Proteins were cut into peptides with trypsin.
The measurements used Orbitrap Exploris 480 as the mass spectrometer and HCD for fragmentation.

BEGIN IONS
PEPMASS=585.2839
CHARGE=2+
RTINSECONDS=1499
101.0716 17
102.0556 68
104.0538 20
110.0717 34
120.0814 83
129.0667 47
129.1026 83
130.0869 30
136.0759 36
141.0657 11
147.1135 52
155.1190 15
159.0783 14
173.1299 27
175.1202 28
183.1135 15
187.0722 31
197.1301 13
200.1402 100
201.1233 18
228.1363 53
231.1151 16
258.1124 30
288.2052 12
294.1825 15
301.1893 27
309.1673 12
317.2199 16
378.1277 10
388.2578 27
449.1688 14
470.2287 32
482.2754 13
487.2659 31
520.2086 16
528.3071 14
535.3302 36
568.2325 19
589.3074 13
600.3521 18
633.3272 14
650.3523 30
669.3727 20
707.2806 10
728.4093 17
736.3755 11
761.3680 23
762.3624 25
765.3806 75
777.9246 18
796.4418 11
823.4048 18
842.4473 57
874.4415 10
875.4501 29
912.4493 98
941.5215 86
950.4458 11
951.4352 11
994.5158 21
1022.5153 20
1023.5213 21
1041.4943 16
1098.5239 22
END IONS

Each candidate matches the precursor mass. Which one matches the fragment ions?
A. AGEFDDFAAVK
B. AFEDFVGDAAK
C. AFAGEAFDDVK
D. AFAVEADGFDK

Answer: A, AGEFDDFAAVK. For the b and y ions, the match counts are 12 for A, 3 for B, 3 for C and 4 for D.

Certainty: high, 99%
What each peak is:
mz,ion
101.07,a2
102.06,E immonium
120.08,F immonium
129.07,b2
129.10,y1-H2O
130.09,y1-NH3
147.11,y1
258.11,b3
317.22,y3
388.26,y4
449.17,int GEFD
520.21,b5
535.33,y5
633.33,y6-NH3
650.35,y6
765.38,y7
912.45,y8
1041.49,y9
1098.52,y10